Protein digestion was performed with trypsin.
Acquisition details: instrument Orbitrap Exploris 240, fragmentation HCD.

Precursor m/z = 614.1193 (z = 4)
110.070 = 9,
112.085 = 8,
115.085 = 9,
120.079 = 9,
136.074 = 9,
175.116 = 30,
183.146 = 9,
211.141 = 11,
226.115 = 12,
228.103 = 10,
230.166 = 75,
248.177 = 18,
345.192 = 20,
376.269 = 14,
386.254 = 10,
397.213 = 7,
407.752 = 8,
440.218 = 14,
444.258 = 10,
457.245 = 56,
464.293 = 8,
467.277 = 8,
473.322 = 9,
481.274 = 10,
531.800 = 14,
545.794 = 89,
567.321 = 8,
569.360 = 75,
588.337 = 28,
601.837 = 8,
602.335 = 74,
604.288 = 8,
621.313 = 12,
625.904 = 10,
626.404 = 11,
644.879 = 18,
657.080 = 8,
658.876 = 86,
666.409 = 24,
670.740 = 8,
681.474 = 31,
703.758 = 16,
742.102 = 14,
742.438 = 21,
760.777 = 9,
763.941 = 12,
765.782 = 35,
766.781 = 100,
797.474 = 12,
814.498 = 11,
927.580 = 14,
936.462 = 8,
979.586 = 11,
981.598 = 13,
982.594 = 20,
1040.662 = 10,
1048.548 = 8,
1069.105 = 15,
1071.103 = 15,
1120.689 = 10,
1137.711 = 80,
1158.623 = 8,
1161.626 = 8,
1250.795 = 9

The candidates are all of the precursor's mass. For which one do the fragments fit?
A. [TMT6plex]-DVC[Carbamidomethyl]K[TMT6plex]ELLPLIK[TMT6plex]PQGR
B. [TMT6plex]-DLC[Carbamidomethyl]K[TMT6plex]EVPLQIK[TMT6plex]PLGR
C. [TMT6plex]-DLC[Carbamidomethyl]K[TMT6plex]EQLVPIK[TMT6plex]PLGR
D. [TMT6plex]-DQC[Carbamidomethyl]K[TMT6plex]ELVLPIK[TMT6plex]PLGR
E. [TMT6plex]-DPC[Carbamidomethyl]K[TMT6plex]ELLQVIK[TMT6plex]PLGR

Best fit: A

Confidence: very high
Ions assigned: b(5)^2 = 545.794 | b(7)^2 = 658.876 | y(8) = 1137.711 | y(8)^2 = 569.360 | intact tag = 230.166 | b(6)^2 = 602.335 | y(4) = 457.245 | internal PLIK[TMT6plex] = 681.474 | y(1) = 175.116 | b(11)^3 = 666.409 | b(1) = 345.192 | y(14)^3 = 703.758 | y(6) = 927.580 | y(4)-NH3 = 440.218 | internal PQ = 226.115 | b(9)^2 = 763.941 | y(5)-NH3 = 797.474 | internal LP = 211.141 | y(5) = 814.498 | y(9)^2+i = 626.404 | y(7) = 1040.662 | b(2) = 444.258 | b(4)^2 = 481.274 | y(8)-NH3 = 1120.689 | y(9)^2 = 625.904 | y(9) = 1250.795 | internal LP-CO = 183.146 | b(3) = 604.288 | y(6)^2 = 464.293 | y(13)^3 = 670.740 | R-NH3 immonium = 112.085 | y(5)^2 = 407.752